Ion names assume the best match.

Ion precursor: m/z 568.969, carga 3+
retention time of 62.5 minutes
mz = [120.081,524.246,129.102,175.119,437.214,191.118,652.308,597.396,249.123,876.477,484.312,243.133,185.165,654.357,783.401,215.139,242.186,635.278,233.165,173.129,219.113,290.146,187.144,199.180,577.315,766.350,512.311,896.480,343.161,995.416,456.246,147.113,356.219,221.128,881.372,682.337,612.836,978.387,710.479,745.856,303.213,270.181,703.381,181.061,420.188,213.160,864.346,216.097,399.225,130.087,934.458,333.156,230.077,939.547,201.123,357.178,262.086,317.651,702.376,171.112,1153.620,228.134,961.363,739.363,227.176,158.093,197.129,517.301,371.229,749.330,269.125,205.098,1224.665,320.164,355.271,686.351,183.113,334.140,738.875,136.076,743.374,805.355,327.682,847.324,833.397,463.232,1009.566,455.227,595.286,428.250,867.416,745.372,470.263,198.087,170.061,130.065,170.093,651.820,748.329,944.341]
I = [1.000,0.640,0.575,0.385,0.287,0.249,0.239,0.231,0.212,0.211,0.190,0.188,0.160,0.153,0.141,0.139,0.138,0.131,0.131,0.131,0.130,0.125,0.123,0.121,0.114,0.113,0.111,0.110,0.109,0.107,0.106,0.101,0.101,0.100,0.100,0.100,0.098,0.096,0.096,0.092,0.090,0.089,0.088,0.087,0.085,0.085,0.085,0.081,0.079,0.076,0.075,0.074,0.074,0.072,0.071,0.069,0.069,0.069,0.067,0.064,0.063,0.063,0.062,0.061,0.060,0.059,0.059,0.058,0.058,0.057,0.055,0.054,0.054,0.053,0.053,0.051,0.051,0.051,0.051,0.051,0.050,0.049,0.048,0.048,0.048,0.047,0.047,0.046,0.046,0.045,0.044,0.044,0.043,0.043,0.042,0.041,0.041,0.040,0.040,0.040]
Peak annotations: 120.081 -> immonium F | 158.093 -> y1-NH3 | 175.119 -> y1 | 198.087 -> internal QS-H2O | 199.180 -> internal IL-CO | 215.139 -> internal LE-CO | 216.097 -> internal QS | 219.113 -> y3++ | 227.176 -> internal IL | 228.134 -> internal LN | 230.077 -> internal ND | 242.186 -> b2 | 243.133 -> internal LE | 290.146 -> y2 | 317.651 -> y5-H2O++ | 343.161 -> internal LND | 355.271 -> b3 | 356.219 -> internal LEI | 371.229 -> internal KLE | 420.188 -> y3-NH3 | 437.214 -> y3 | 456.246 -> internal ILND | 470.263 -> internal EILN | 484.312 -> b4 | 524.246 -> y4 | 597.396 -> b5 | 635.278 -> y5-NH3 | 652.308 -> y5 | 710.479 -> b6 | 766.350 -> y6 | 864.346 -> y7-NH3 | 881.372 -> y7 | 939.547 -> b8 | 978.387 -> y8-NH3 | 995.416 -> y8
Candidate: LKLEILNDNQSFDR
Probability: 98%
Share of listed intensity explained: 50%; Backbone bonds with an ion: 12 of 13; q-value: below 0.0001; Observed mass: 1703.885 Da

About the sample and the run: Derived from Paracoccus denitrificans SD1. Sample details: material: cells. Peptides were generated by digestion with trypsin. MS2 spectra: HCD, acquired on Orbitrap Exploris 480.